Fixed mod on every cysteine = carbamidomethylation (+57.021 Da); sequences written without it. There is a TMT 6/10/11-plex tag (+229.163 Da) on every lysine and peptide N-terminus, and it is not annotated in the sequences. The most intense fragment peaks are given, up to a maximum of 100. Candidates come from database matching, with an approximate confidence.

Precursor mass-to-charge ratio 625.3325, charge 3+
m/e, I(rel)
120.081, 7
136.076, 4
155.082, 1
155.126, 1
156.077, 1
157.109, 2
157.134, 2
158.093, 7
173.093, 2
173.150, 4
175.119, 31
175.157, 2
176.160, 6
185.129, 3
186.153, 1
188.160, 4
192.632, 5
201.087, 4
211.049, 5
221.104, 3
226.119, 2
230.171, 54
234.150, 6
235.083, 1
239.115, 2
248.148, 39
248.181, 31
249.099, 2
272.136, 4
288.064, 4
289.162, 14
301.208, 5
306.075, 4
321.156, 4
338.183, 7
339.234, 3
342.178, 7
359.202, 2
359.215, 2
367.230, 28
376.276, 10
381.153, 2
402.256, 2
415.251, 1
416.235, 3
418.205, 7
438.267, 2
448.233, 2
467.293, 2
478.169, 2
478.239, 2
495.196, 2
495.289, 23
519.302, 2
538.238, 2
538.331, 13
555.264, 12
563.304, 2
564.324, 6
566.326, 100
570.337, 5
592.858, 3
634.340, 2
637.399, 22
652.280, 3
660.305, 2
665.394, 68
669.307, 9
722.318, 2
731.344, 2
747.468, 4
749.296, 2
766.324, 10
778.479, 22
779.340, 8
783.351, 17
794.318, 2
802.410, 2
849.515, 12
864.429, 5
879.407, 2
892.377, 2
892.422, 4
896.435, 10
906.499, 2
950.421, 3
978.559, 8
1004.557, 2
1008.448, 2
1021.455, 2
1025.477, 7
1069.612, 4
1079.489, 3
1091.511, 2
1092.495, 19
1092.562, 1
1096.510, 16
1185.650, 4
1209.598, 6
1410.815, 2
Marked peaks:
- y1, 175.12
- y2, 289.16
- y3, 418.21
- y4, 555.26
- y5, 669.31
- y6, 783.35
- y7, 896.44
- y8, 1025.48
- y9, 1096.51
- y10, 1209.60
- b1, 367.23
- b2, 495.29
- b2^2, 248.15
- b3, 566.33
- b4, 665.39
- b5, 778.48
- b6, 849.52
- b7, 978.56
- y1-H2O, 157.11
- y1-NH3, 158.09
- y2-NH3, 272.14
- y4-NH3, 538.24
- y5-NH3, 652.28
- y6-NH3, 766.32
- y7-NH3, 879.41
- y8-NH3, 1008.45
- y9-NH3, 1079.49
- a1, 339.23
- a2, 467.29
- a3, 538.33
- a4, 637.40
- int LA-CO, 157.13
- int AE-CO, 173.09
- int LA, 185.13
- int AE, 201.09
- int INN, 342.18
- int NHE, 381.15
- int NNHE, 495.20
- tag ion, 230.17
Candidates:
- HQAVLAEINNHENR - 0.99
PTMs: only the fixed ones
Elemental formula: C76[13C]4H129N26[15N]O25
Monoisotopic mass: 1872.9757 Da
Error: -0.0 ppm
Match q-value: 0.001
Measured neutral mass: 1872.976 Da
Order not fixed by the main ion series: none

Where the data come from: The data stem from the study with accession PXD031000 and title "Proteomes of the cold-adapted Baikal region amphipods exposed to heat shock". Experimental condition: organism: Eulimnogammarus verrucosus; material: whole body; mixed conditions: heat shock (24.6 °C, 24 h), control 6 °C before and after exposition, pooled reference. Digestion enzyme: trypsin. The mass spectrometer used for acquisition was Q Exactive. Charge deconvolution was applied to those fragments whose charge was readable.